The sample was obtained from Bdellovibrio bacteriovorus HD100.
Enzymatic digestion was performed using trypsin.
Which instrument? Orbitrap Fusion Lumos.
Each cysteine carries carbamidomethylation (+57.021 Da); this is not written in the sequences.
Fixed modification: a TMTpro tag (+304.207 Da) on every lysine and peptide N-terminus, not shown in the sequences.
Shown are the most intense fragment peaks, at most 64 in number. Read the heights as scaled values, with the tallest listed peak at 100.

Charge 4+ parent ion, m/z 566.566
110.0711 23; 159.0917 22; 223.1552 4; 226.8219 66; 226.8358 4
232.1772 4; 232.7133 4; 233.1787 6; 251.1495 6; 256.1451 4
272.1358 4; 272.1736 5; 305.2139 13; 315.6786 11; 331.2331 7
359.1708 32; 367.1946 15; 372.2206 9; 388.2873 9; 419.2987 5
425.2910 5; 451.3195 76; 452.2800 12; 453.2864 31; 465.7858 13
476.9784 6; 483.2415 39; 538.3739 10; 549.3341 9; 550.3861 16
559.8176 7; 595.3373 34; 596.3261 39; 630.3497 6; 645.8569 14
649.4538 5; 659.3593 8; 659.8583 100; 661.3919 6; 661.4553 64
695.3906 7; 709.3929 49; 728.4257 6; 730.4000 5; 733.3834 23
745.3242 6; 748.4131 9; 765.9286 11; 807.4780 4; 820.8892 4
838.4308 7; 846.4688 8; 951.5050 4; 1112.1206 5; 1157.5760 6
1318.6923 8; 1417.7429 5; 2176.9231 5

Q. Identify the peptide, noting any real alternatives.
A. RILQDMGAEVIHLGHNR (prob. 99%)

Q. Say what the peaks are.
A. 110.0711 (Imm-H); 223.1552 (internal-IH-CO); 251.1495 (internal-IH); 272.1358 (y2-NH3); 305.2139 (whole tag); 367.1946 (y6 2+); 465.7858 (b5 2+); 483.2415 (y4); 559.8176 (b7 2+); 595.3373 (b8 2+); 596.3261 (y5); 659.8583 (b9 2+); 709.3929 (b10 2+); 733.3834 (y6); 765.9286 (b11 2+); 846.4688 (y7)

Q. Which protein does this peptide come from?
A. Fused isobutyryl-CoA mutase (icmF, Q6MLZ8), residues 30 to 46.

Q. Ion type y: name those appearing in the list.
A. y4, y5, y6 and y7.

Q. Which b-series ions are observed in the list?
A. b5, b7, b8, b9, b10 and b11.